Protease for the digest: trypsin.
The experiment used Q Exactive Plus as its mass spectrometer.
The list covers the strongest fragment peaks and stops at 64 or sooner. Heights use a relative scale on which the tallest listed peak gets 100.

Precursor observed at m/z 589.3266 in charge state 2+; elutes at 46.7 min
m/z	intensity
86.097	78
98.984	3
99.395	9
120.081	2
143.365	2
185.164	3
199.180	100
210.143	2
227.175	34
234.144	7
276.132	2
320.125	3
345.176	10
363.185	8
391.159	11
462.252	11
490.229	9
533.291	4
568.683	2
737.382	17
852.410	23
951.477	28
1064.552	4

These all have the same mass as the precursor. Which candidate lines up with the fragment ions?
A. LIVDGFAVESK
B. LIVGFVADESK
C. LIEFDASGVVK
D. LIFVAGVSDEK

LIVDGFAVESK, option A. Matched ions (b and y): 9 for A, 6 for B, 3 for C and 3 for D.

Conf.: 99%
Fragment annotation: {"L/I immonium": 86.097, "F immonium": 120.081, "a2": 199.180, "b2": 227.175, "y2": 234.144, "int. GFA": 276.132, "int. DGF": 320.125, "y3-H2O": 345.176, "y3": 363.185, "int. DGFA": 391.159, "y4": 462.252, "y5": 533.291, "y7": 737.382, "y8": 852.410, "y9": 951.477, "y10": 1064.552}